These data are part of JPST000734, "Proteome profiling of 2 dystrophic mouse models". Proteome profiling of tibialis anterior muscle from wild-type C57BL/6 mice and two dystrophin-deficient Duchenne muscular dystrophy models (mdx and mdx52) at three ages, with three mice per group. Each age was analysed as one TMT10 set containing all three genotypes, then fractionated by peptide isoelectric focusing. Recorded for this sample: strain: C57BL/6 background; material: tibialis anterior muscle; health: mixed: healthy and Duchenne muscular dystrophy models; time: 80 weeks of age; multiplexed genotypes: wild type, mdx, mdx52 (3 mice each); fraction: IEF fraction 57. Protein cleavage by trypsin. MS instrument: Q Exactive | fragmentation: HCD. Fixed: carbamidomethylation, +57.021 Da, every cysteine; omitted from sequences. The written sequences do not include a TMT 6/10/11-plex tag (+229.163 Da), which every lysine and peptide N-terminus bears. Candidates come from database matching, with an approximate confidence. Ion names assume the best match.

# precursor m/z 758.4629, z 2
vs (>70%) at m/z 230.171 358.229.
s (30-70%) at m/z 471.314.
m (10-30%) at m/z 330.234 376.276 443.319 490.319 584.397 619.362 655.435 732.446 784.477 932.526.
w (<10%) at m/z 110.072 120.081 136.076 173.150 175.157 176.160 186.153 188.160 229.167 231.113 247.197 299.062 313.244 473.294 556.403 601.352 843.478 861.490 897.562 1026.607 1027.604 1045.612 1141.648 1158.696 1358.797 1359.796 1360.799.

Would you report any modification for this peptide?
No, none.

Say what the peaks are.
y_1 (376.276); y_2 (490.319); y_3 (619.362); y_4 (732.446); y_5 (861.490); y_6 (932.526); y_7 (1045.612); y_8 (1158.696); b_1 (358.229); b_2 (471.314); b_3 (584.397); b_4 (655.435); b_5 (784.477); b_6 (897.562); b_7 (1026.607); y_2-NH3 (473.294); y_3-H2O (601.352); y_5-H2O (843.478); y_7-H2O (1027.604); a_1 (330.234); a_2 (443.319); a_3 (556.403); whole tag (230.171)

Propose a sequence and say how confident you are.
1. QLIAELENK (confidence 0.99)

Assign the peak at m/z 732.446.
The peak at m/z 732.446 comes from y_4, that is, the last 4 residues (LENK), charge 1+.

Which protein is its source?
Dystrobrevin alpha (Dtna, Q9D2N4), residues 471 to 479; number of other genes with the same peptide: 1.

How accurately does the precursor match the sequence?
Theory gives m/z 758.4610; the error is then +2.5 ppm.

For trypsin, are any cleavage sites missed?
Zero missed sites.